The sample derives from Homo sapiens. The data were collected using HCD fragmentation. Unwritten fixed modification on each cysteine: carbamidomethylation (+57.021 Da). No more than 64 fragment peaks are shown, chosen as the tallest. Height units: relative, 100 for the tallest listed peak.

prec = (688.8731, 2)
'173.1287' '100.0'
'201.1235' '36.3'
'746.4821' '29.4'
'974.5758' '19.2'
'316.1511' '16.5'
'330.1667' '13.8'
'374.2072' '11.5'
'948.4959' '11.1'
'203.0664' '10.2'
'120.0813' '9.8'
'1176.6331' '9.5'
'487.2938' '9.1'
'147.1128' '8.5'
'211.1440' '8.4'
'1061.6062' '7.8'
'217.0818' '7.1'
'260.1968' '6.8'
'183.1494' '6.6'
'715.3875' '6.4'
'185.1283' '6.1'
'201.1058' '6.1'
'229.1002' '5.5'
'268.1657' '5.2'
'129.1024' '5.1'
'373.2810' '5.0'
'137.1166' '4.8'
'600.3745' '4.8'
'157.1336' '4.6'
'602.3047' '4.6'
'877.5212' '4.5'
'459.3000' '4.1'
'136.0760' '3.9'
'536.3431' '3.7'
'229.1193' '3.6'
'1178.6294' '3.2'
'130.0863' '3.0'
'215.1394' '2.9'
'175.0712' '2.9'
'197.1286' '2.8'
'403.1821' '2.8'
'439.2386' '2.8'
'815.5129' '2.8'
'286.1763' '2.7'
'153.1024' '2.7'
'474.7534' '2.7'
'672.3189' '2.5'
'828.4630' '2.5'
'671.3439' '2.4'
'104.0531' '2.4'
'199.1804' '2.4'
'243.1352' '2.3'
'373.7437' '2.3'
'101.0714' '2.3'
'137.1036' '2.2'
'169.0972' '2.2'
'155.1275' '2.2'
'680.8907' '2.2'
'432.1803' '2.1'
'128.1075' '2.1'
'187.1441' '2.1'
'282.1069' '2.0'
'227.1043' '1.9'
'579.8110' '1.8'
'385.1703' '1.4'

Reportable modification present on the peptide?
No modification to report.

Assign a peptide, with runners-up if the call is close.
SLDSPMPLYILK - 90%

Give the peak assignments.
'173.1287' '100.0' a2
'201.1235' '36.3' b2
'746.4821' '29.4' y6
'974.5758' '19.2' y8
'316.1511' '16.5' b3
'330.1667' '13.8' unassigned
'374.2072' '11.5' internal-PLY
'948.4959' '11.1' unassigned
'203.0664' '10.2' internal-DS
'120.0813' '9.8' unassigned
'1176.6331' '9.5' y10
'487.2938' '9.1' internal-PLYI
'147.1128' '8.5' y1
'211.1440' '8.4' internal-PL
'1061.6062' '7.8' y9
'217.0818' '7.1' unassigned
'260.1968' '6.8' y2
'183.1494' '6.6' internal-PL-CO
'715.3875' '6.4' internal-PMPLYI
'185.1283' '6.1' unassigned
'201.1058' '6.1' internal-PM-CO
'229.1002' '5.5' internal-PM
'268.1657' '5.2' unassigned
'129.1024' '5.1' y1-H2O
'373.2810' '5.0' y3
'137.1166' '4.8' unassigned
'600.3745' '4.8' internal-PLYIL
'157.1336' '4.6' unassigned
'602.3047' '4.6' internal-PMPLY
'877.5212' '4.5' y7
'459.3000' '4.1' unassigned
'136.0760' '3.9' Y immonium
'536.3431' '3.7' y4
'229.1193' '3.6' internal-LD
'1178.6294' '3.2' unassigned
'130.0863' '3.0' y1-NH3
'215.1394' '2.9' unassigned
'175.0712' '2.9' internal-DS-CO
'197.1286' '2.8' unassigned
'403.1821' '2.8' b4
'439.2386' '2.8' internal-PMPL
'815.5129' '2.8' unassigned
'286.1763' '2.7' unassigned
'153.1024' '2.7' unassigned
'474.7534' '2.7' unassigned
'672.3189' '2.5' unassigned
'828.4630' '2.5' unassigned
'671.3439' '2.4' unassigned
'104.0531' '2.4' M immonium
'199.1804' '2.4' unassigned
'243.1352' '2.3' unassigned
'373.7437' '2.3' y6 2+
'101.0714' '2.3' unassigned
'137.1036' '2.2' unassigned
'169.0972' '2.2' unassigned
'155.1275' '2.2' unassigned
'680.8907' '2.2' unassigned
'432.1803' '2.1' unassigned
'128.1075' '2.1' unassigned
'187.1441' '2.1' unassigned
'282.1069' '2.0' unassigned
'227.1043' '1.9' unassigned
'579.8110' '1.8' y10-H2O 2+
'385.1703' '1.4' b4-H2O

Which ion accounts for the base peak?
The ion a2 accounts for m/z 173.1287: the first 2 residues (SL), charge 1+, minus CO.

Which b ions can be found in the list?
b2, b3 and b4.